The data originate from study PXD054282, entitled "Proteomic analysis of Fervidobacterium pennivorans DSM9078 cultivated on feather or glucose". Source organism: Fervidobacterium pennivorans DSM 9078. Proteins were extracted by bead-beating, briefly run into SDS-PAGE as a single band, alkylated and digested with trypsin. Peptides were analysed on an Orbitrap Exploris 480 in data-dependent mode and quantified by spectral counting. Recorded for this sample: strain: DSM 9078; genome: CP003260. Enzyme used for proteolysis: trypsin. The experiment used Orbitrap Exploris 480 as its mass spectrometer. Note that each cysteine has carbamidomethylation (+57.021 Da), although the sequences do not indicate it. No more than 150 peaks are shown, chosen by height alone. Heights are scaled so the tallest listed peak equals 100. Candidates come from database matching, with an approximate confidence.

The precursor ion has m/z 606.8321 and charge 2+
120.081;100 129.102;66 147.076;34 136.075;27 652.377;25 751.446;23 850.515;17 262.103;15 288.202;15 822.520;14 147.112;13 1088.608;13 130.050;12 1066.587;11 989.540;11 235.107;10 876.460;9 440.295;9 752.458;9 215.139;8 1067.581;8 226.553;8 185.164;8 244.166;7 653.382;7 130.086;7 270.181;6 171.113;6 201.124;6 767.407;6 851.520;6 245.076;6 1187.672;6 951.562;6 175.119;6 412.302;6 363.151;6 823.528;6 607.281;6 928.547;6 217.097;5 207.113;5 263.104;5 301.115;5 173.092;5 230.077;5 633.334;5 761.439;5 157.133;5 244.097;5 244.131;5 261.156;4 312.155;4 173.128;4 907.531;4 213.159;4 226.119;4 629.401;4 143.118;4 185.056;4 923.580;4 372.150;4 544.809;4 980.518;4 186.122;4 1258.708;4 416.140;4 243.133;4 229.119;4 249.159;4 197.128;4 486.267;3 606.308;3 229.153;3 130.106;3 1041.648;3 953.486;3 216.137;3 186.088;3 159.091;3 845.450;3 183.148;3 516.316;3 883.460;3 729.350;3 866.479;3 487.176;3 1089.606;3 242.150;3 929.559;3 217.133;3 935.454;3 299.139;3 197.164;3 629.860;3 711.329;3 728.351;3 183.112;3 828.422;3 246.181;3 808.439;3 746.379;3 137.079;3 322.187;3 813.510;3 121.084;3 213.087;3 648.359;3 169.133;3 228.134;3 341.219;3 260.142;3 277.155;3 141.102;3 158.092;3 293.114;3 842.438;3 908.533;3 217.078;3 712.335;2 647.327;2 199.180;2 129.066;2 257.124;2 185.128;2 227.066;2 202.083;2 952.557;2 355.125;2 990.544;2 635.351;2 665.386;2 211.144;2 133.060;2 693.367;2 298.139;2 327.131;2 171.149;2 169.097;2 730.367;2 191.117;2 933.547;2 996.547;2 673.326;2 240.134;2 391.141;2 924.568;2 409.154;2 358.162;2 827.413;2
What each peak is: 147.076: y1, 262.103: y2, 363.151: y3, 440.295: b4, 652.377: b6, 751.446: b7, 850.515: b8, 951.562: b9, 1066.587: b10, 129.066: y1-H2O, 130.050: y1-NH3, 245.076: y2-NH3, 635.351: b6-NH3, 933.547: b9-H2O, 412.302: a4, 822.520: a8, 312.155: internal PDV, 263.104: y2 iso1, 653.382: b6 iso1, 823.528: a8 iso1, 851.520: b8 iso1, 952.557: b9 iso1
Suggested sequence: RGIIPDVVTDQ
Assignment confidence: 99%
Calculated mass: 1211.6510 Da
Mass error: -1.1 ppm
Bonds covered: 6 of 10
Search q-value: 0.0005
Source protein: Urocanate hydratase (hutU, H9UEG2)
Termini: one end was not made by the enzyme
Stretches of unproven order: R1-I4, P5-D6